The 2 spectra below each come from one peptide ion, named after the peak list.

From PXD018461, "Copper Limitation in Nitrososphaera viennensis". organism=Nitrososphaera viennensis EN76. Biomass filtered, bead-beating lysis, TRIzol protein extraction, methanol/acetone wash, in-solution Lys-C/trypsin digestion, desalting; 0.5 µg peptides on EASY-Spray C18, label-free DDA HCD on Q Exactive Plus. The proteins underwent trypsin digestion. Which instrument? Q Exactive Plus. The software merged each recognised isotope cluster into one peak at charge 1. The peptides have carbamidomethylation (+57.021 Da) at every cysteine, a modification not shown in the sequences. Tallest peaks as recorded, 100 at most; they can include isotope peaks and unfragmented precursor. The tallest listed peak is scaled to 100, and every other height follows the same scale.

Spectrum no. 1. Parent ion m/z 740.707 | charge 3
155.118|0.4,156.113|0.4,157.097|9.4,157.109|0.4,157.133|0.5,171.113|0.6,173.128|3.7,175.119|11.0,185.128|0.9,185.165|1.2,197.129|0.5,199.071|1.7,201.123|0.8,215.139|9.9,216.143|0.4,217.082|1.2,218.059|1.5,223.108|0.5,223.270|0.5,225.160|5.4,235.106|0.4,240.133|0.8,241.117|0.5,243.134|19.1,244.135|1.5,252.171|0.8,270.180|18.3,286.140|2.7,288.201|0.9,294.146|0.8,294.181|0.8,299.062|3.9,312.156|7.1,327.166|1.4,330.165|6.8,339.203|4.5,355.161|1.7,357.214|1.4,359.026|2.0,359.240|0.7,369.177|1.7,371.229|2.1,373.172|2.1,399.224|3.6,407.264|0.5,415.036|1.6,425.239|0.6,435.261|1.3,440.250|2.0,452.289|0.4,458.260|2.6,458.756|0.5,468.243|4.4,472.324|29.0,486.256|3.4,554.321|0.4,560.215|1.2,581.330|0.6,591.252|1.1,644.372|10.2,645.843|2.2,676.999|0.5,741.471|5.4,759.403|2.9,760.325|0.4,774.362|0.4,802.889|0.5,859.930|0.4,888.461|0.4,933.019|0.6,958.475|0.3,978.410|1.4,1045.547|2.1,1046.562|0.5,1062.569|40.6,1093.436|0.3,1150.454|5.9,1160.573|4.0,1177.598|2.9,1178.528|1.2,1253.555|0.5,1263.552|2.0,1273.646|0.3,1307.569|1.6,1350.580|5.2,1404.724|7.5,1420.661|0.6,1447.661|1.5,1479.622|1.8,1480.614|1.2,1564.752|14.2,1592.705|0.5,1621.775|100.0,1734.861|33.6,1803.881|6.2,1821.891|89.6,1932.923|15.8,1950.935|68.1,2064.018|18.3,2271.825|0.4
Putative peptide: GVIESIGCNIDFRDGDLALR [almost certain, 99%]
Formula: C94H154N28O32S
Monoisotopic mass: 2219.1005 Da
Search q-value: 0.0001
Residues whose order the peaks leave open: G1-V2, F12-R13
Peaks accounted for: 175.12 = y1; 288.20 = y2; 359.24 = y3; 472.32 = y4; 294.18 = y5++; 644.37 = y6; 759.40 = y7; 1062.57 = y9; 1177.60 = y10; 645.84 = y11++; 1404.72 = y12; 1564.75 = y13; 1621.78 = y14; 1734.86 = y15; 1821.89 = y16; 1950.94 = y17; 2064.02 = y18; 157.10 = b2; 270.18 = b3; 399.22 = b4; 486.26 = b5; 1932.92 = b18; 157.11 = y1-H2O; 1045.55 = y9-NH3; 1160.57 = y10-NH3; 1273.65 = y11-NH3; 774.36 = y13-NH3++; 1803.88 = y16-H2O; 252.17 = b3-H2O; 468.24 = b5-H2O; 581.33 = b6-H2O; 371.23 = a4; 458.26 = a5; 157.13 = LA-CO internal; 171.11 = IG internal; 173.13 = SI-CO internal; 185.13 = LA internal; 199.07 = ES-H2O internal; 201.12 = SI internal; 215.14 = IE-CO internal; 217.08 = ES internal; 218.06 = GC internal; 243.13 = IE internal; 286.14 = GDL internal; 312.16 = IES-H2O internal; 330.17 = IES internal; 216.14 = IE-CO internal isotope; 244.14 = IE internal isotope

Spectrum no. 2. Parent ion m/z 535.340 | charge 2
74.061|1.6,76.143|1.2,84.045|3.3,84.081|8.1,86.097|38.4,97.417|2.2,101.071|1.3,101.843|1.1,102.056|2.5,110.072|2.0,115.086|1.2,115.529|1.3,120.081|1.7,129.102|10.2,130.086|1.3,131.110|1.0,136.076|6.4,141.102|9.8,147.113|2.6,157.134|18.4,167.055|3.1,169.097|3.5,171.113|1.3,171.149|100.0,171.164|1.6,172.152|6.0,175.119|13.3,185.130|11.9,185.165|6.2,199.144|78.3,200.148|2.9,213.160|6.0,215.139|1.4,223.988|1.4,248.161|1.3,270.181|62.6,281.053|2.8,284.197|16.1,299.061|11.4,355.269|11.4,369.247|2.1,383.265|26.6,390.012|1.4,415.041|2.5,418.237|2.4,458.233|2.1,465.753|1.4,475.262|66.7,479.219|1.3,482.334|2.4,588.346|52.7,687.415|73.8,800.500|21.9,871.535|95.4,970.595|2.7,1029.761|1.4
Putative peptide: VVAIVLGSGVR [almost certain, 99%]
Formula: C48H88N14O13
Monoisotopic mass: 1068.6655 Da
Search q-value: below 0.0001
Residues whose order the peaks leave open: S8-V10
Peaks accounted for: 175.12 = y1; 418.24 = y4; 475.26 = y5; 588.35 = y6; 687.42 = y7; 800.50 = y8; 871.54 = y9; 199.14 = b2; 270.18 = b3; 383.27 = b4; 482.33 = b5; 458.23 = y5-NH3; 171.15 = a2; 355.27 = a4; 157.13 = AI-CO internal; 171.11 = VA internal; 185.13 = AI internal; 185.17 = IV-CO internal; 213.16 = IV internal; 284.20 = VAI internal; 86.10 = immonium L/I; 172.15 = a2 isotope; 200.15 = b2 isotope